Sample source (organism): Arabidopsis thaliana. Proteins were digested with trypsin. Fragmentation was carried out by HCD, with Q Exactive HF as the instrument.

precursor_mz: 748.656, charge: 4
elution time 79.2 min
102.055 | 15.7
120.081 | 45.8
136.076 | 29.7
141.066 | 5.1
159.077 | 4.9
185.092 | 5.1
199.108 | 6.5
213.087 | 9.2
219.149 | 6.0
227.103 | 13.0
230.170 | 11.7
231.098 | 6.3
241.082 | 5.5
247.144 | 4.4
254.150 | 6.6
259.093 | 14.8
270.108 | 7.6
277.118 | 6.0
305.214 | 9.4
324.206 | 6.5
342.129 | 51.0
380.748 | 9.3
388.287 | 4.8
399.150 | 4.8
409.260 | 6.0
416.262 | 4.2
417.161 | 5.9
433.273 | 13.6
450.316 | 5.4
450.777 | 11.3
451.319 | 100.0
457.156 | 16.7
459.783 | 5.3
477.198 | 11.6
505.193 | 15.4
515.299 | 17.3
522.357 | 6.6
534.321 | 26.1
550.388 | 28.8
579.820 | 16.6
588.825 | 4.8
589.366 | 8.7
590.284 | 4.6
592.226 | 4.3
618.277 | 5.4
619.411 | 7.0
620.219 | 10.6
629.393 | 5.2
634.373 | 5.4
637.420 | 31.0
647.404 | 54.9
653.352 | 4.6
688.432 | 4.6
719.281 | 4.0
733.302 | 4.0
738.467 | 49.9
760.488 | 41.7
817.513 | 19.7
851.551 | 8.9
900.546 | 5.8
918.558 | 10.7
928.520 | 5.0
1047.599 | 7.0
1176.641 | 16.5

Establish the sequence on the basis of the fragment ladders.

Precursor (4+) at m/z 748.656: neutral mass 2990.595 Da.

y series from the C-terminal end, starting value H2O + H+ (19.018):
y1 451.319: +432.301 = K(+304.21)
y2 550.388: +99.069 = V
y3 637.420: +87.032 = S
y4 738.467: +101.047 = T
y5 851.551: +113.084 = L/I
From the final y ion to the full peptide (MH+): 2140.05 = a gap of unknown composition

In the b series, reading runs from the N-terminus and begins at a proton (1.007):
b1 433.273: +432.266 = Q with the terminal +304.21
b2 534.321: +101.048 = T
b3 647.404: +113.083 = L/I
b4 760.488: +113.084 = L/I
b5 817.513: +57.025 = G
b6 918.558: +101.045 = T
b7 1047.599: +129.041 = E
b8 1176.641: +129.042 = E

Joining the ladders at b 1176.641 and y 851.551: 964.42 = a gap of unknown composition

Partial sequence: (tmtpro)-QTLLGTEE[964.42]LTSVK(tmtpro). Read L as L or I.

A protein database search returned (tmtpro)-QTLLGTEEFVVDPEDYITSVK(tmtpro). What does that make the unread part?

FVVDPEDY weighs 964.418, for the gap of 964.42.
Peptide mass: 2990.599 Da (calculated).

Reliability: 0.99
Assigned peaks:
m/z 451.319: y1
m/z 550.388: y2
m/z 637.420: y3
m/z 738.467: y4
m/z 851.551: y5
m/z 433.273: b1
m/z 534.321: b2
m/z 647.404: b3
m/z 760.488: b4
m/z 817.513: b5
m/z 918.558: b6
m/z 1047.599: b7
m/z 1176.641: b8
m/z 629.393: b3-H2O
m/z 900.546: b6-H2O
m/z 619.411: a3
m/z 141.066: int(GT-H2O)
m/z 159.077: int(GT)
m/z 185.092: int(DP-CO)
m/z 199.108: int(PE-CO)
m/z 213.087: int(DP)
m/z 219.149: int(FV-CO)
m/z 227.103: int(PE)
m/z 231.098: int(TE)
m/z 241.082: int(EE-H2O)
m/z 247.144: int(FV)
m/z 259.093: int(EE)
m/z 277.118: int(EF)
m/z 342.129: int(DPE)
m/z 417.161: int(GTEE)
m/z 457.156: int(DPED)
m/z 505.193: int(PEDY)
m/z 618.277: int(PEDYI)
m/z 102.055: immonium E
m/z 120.081: immonium F
m/z 136.076: immonium Y
m/z 305.214: intact tag